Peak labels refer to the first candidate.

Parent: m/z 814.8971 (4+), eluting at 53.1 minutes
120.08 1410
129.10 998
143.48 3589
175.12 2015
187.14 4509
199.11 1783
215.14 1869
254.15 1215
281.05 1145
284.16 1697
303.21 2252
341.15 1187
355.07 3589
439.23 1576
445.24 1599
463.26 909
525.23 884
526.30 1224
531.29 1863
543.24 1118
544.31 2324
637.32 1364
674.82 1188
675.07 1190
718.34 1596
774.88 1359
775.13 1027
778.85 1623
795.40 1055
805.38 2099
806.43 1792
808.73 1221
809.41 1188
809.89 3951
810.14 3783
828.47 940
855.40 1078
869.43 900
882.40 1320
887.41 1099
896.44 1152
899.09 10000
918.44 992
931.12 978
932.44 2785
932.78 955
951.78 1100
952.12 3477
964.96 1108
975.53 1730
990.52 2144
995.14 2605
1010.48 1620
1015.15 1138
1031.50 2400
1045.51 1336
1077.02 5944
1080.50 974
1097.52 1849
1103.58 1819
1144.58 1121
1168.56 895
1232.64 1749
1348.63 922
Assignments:
- 175.12: y1
- 303.21: y2
- 1010.48: y8
- 1077.02: y19^2
- 718.34: y19^3
- 899.09: y24^3
- 215.14: b2
- 463.26: b4
- 445.24: b4-H2O
- 544.31: b5-H2O
- 187.14: a2
- 341.15: internal PQD
- 543.24: internal PQDTT
- 120.08: immonium F
Best hit: TIFTVPQDTTPGATSNDLHHLVSVM[Oxidation]C[Carbamidomethyl]DKR [about even]
Measured neutral mass: 3255.559 Da

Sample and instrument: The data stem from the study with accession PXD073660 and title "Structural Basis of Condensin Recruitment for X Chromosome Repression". Sample source (organism): Caenorhabditis elegans. Sample details: treatment: BS3 cross-linking; dose: 0.5 mM BS3; extract: in-gel trypsin digest of cross-linked bands. enzyme=trypsin. Measurements were performed with Orbitrap Ascend as the instrument.